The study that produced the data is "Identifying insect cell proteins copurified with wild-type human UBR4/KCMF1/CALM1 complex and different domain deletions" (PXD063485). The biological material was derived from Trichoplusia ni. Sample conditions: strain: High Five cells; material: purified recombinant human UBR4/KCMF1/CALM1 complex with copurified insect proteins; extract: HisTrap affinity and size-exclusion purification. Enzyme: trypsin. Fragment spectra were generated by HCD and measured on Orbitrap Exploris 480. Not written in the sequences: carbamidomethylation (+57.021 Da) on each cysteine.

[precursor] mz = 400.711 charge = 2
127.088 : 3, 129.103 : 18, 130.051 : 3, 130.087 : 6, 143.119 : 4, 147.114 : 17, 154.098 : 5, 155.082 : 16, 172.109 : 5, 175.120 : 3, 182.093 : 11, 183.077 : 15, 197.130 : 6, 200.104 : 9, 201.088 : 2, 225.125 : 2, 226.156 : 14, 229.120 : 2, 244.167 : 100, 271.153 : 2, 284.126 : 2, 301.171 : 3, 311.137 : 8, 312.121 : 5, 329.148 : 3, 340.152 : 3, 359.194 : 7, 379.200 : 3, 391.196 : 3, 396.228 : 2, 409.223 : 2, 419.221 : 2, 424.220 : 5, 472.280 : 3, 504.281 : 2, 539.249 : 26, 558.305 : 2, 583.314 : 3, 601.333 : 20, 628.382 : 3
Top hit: QAEIDPK [almost certain]
Mods: none
Chemical formula: C34H57N9O13
Calculated mass: 799.4076 Da
Intensity explained: 74%
Backbone bonds with an ion: 5 of 6
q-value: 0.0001
Neutral mass: 799.407 Da
Peak identities:
  129.10 y1-H2O
  130.09 y1-NH3
  147.11 y1
  172.11 a2
  182.09 b2-H2O
  183.08 b2-NH3
  200.10 b2
  201.09 int. AE
  226.16 y2-H2O
  229.12 int. ID
  244.17 y2
  311.14 b3-H2O
  312.12 b3-NH3
  329.15 b3
  359.19 y3
  424.22 b4-H2O
  472.28 y4
  539.25 b5-H2O
  583.31 y5-H2O